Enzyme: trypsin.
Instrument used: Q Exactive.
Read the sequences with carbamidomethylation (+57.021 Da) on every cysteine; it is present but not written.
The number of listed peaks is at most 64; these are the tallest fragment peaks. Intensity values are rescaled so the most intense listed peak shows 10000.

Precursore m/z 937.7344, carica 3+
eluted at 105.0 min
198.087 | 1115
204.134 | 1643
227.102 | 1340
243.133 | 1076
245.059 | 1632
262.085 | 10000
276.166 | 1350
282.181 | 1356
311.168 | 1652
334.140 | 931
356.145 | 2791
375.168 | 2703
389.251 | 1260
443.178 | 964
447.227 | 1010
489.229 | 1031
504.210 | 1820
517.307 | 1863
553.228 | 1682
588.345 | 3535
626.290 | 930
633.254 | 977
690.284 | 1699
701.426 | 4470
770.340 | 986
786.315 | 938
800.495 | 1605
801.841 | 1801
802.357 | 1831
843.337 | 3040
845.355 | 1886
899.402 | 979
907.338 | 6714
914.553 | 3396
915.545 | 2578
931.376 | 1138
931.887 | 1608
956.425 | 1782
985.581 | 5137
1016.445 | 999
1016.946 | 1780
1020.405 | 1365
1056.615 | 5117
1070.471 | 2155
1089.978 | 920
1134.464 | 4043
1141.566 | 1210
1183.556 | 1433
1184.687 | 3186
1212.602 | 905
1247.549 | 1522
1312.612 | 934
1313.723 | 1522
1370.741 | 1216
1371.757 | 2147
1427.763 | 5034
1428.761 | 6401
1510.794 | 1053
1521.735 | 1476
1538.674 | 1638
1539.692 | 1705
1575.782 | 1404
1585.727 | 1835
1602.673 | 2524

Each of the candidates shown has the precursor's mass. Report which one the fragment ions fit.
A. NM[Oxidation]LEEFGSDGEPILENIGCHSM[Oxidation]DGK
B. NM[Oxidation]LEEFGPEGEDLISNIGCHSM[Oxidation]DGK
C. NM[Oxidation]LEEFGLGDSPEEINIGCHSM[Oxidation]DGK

NM[Oxidation]LEEFGLGDSPEEINIGCHSM[Oxidation]DGK (C).

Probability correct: 99%
Interpreted peaks: 262.085 [b2], 907.338 [y8], 1134.464 [y10], 843.337 [y8-64], 356.145 [int(PEE)], 375.168 [b3], 1602.673 [y14], 1070.471 [y10-64], 845.355 [y15^2], 504.210 [b4], 801.841 [y14^2], 956.425 [y9-64], 1016.946 [y19^2+i], 690.284 [y6], 553.228 [y5], 311.168 [b3-64], 204.134 [y2], 245.059 [b2-17], 1247.549 [y11], 1183.556 [y11-64], 931.376 [y17^2], 198.087 [b2-64], 489.229 [y5-64], 1016.445 [y19^2], 633.254 [b5], 443.178 [int(SPEE)], 786.315 [y7-64], 334.140 [int(EFG)], 626.290 [y6-64], 1089.978 [y20^2]